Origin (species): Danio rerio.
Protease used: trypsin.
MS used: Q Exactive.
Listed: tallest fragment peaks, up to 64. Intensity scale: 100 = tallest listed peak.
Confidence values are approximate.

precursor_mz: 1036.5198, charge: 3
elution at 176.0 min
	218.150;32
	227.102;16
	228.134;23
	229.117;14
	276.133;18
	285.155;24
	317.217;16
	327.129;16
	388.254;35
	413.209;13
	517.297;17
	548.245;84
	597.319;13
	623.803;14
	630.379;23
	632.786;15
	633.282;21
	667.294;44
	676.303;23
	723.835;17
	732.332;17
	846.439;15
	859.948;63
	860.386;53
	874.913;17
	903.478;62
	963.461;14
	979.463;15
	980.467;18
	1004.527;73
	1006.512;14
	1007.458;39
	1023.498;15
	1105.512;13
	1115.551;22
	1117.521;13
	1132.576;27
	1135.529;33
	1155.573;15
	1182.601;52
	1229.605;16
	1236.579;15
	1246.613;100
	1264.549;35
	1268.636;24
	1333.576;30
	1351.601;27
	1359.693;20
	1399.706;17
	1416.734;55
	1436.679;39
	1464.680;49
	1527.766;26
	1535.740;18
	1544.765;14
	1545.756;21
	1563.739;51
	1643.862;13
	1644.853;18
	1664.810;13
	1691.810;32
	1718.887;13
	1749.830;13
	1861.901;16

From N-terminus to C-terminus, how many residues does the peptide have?
Residue count: 28.

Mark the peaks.
y(12) = 1246.613, b(4) = 548.245, y(10) = 1004.527, y(9) = 903.478, y(14) = 1416.734, b(7) = 860.386, b(13) = 1563.739, b(12) = 1464.680, b(11)-H2O^2 = 667.294, b(26)-H2O^2 = 1436.679, b(8) = 1007.458, y(4) = 388.254, b(10) = 1264.549, b(9) = 1135.529, b(14) = 1691.810, y(2) = 218.150, b(11)-H2O = 1333.576, y(11) = 1132.576, b(11) = 1351.601, y(15)-NH3 = 1527.766, VQG internal = 285.155, y(6) = 630.379, VQ internal = 228.134, b(11)^2 = 676.303, y(11)-NH3 = 1115.551, b(13)-H2O = 1545.756, y(13) = 1359.693, a(13) = 1535.740, QF internal = 276.133, y(16) iso1 = 1644.853, b(12)-H2O^2 = 723.835, b(6) = 732.332, b(15)^2 = 874.913, y(5) = 517.297, y(14)-NH3 = 1399.706, y(3) = 317.217, b(16) = 1861.901, y(12)-NH3 = 1229.605, b(10)^2 = 632.786, b(17)-H2O^2 = 979.463, DL internal = 229.117, y(15) = 1544.765, b(9)-H2O = 1117.521, y(16) = 1643.862

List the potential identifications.
ERFDPSQFQESIVQGLNQTGTDLEAVAK (almost certain, 99%)